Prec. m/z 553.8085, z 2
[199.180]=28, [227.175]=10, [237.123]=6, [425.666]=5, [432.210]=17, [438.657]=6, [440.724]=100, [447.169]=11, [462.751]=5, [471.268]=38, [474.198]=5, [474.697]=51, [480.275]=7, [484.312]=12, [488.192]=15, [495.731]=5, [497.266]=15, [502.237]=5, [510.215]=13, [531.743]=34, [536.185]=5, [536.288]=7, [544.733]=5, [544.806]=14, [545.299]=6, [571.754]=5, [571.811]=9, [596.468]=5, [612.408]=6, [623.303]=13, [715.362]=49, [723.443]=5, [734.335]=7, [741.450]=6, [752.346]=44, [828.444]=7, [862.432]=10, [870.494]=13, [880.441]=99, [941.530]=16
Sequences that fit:
* LIKEKEEAF (confident)
Modifications: none; Formula: C51H83N11O16; Theoretical neutral mass: 1105.6019 Da; Mass error: +0.5 ppm; Backbone bonds with an ion: 8 of 8; Source protein: Formin-like protein 3 (FMNL3, Q8IVF7); Location: 457-465; Precursor neutral mass: 1105.602 Da; Residues whose order the peaks leave open: none
Peak labels: 199.180 is a2 | 227.175 is b2 | 237.123 is y2 | 432.210 is y7-NH3²⁺ | 440.724 is y7²⁺ | 462.751 is b8-NH3²⁺ | 471.268 is b8²⁺ | 484.312 is b4 | 497.266 is y8²⁺ | 544.806 is prec-H2O²⁺ | 545.299 is prec-NH3²⁺ | 612.408 is b5 | 623.303 is y5 | 723.443 is b6-H2O | 734.335 is y6-H2O | 741.450 is b6 | 752.346 is y6 | 862.432 is y7-H2O | 870.494 is b7 | 880.441 is y7 | 941.530 is b8

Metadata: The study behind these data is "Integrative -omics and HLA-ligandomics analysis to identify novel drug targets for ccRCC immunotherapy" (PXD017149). Organism of origin: Homo sapiens. Sample details: material: kidney tumor tissue; clinical group: clear cell renal cell carcinoma. No enzymatic digestion preceded the measurement of these peptides. The spectra come from LTQ Orbitrap, and fragmentation was by CID.